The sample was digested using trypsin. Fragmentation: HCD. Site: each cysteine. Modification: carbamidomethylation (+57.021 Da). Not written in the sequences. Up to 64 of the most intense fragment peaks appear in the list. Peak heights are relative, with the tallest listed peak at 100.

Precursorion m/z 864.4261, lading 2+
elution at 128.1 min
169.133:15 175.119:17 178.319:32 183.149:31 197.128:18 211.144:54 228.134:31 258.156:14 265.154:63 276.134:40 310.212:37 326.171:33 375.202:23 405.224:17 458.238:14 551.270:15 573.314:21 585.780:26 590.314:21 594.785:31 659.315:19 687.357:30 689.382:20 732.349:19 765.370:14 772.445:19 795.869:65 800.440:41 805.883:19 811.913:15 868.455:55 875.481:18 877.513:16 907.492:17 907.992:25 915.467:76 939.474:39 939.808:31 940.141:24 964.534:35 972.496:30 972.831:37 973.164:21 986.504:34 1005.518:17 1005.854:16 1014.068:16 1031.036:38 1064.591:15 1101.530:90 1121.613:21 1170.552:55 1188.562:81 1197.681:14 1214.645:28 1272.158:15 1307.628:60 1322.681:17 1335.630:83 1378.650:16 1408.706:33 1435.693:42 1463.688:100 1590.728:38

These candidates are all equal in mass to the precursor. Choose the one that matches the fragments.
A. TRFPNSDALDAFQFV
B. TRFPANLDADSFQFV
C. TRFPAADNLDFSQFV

B. Ion types: b and y; matched: 9 for A, 17 for B and 11 for C.

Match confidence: confident, 99%
Ion assignments: 228.134 [int. NL], 258.156 [b(2)+], 265.154 [y(2)+], 276.134 [int. FQ], 375.202 [y(3)-H2O+], 405.224 [b(3)+], 458.238 [b(8)++], 551.270 [b(10)++], 573.314 [b(5)+], 585.780 [b(11)-H2O++], 594.785 [b(11)++], 659.315 [b(12)-H2O++], 687.357 [b(6)+], 732.349 [b(13)++], 772.445 [a(7)+], 800.440 [b(7)+], 805.883 [b(14)++], 915.467 [b(8)+], 986.504 [b(9)+], 1101.530 [b(10)+], 1170.552 [b(11)-H2O+], 1188.562 [b(11)+], 1307.628 [a(12)+], 1335.630 [b(12)+], 1435.693 [a(13)+], 1463.688 [b(13)+]